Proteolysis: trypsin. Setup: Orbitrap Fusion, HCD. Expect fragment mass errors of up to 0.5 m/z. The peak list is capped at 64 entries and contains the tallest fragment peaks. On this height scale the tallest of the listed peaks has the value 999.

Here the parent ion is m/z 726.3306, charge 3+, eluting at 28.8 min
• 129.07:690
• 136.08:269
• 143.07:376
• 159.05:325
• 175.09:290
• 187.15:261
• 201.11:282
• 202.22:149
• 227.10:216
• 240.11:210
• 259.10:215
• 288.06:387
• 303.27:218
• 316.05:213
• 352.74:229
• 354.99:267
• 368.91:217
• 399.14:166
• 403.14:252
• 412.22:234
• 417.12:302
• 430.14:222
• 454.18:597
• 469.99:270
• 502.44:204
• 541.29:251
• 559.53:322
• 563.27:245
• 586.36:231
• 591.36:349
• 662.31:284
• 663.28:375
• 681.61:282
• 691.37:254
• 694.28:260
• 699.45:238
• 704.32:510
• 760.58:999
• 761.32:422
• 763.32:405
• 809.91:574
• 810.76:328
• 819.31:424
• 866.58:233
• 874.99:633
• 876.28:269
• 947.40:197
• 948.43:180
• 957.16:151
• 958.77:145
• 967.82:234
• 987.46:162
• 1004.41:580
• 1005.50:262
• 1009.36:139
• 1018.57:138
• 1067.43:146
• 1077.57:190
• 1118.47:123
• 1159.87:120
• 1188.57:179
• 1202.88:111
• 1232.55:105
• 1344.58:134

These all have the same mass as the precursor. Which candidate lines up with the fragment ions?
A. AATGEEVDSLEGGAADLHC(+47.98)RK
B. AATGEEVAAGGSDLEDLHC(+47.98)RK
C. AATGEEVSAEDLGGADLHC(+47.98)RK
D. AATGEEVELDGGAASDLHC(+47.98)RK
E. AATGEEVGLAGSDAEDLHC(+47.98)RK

C, peptide AATGEEVSAEDLGGADLHC(+47.98)RK. Compare the matched b and y ions: 14 for A, 13 for B, 17 for C, 12 for D and 13 for E.

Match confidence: good, 90%
Fragment ions:
* 129.07 = y1-H2O
* 143.07 = b2
* 303.27 = y2
* 352.74 = y5(2+)
* 430.14 = b5
* 454.18 = y3
* 541.29 = b6-H2O
* 559.53 = y10(2+)
* 591.36 = y4
* 681.61 = y12(2+)
* 704.32 = y5
* 760.58 = y14(2+)
* 809.91 = y15(2+)
* 819.31 = y6
* 947.40 = y8
* 967.82 = y18(2+)
* 987.46 = y9-NH3
* 1004.41 = y9
* 1005.50 = y9 iso1
* 1232.55 = y11
* 1344.58 = y12-NH3